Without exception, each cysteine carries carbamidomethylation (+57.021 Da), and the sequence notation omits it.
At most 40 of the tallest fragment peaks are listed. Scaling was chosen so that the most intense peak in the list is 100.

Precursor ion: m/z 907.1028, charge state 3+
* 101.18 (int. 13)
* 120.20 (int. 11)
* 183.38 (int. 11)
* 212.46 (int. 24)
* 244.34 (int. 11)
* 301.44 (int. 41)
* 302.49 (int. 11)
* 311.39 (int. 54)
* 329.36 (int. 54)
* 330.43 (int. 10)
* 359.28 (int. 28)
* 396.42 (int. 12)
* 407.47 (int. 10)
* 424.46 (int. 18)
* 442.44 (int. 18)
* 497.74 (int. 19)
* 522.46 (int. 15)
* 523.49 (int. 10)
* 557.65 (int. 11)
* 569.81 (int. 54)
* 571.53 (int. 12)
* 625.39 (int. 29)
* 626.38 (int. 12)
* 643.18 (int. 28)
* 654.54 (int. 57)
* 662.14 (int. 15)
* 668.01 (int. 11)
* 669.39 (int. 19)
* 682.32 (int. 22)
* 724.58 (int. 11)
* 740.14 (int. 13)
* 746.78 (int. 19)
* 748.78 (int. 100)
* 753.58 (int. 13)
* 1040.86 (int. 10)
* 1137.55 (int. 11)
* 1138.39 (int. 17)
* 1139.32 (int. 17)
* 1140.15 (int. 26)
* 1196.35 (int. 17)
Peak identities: F immonium = 120.20, b2-18 = 183.38, a3 = 301.44, b3-18 = 311.39, b3 = 329.36, b4-18 = 424.46, b4 = 442.44, y11^2 = 569.81, b5-18 = 571.53, y6 = 625.39, y6 M+1 = 626.38, y7 = 724.58, y14-18^2 = 740.14, y14^2 = 748.78, y21^2 = 1196.35
Suggested sequence: EAQIFDYNEIPNFPQ[Deamidated]STVQGHAGR
Est. probability: 0.60
Other contenders: EAQIFDYNEIPNFPQSTVQ[Deamidated]GHAGR, probability 0.10; EAQIFDYNEIPNFPQSTVQGHAGR isolated at M+1, probability 0.05

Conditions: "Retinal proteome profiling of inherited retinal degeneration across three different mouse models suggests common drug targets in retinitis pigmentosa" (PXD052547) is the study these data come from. The biological material was derived from Mus musculus. The study profiles the retinal proteome of three inherited retinal degeneration mouse models (rd10, RhoP23H/WT and Rpe65 knockout) against age- and sex-matched wild-type mice to find shared disease pathways and drug targets in retinitis pigmentosa. Cohorts were raised at two institutions and measured in three facilities with data-dependent or data-independent acquisition. The runs here are P23H heterozygous retinas from one data-dependent acquisition cohort. Conditions of this sample: material: retina; genotype: RhoP23H/WT heterozygous; health: retinitis pigmentosa model (autosomal dominant). The peptides come from proteins digested with trypsin. Setup: Orbitrap Fusion Lumos, HCD. MS2 resolution: low (0.5 m/z tolerance).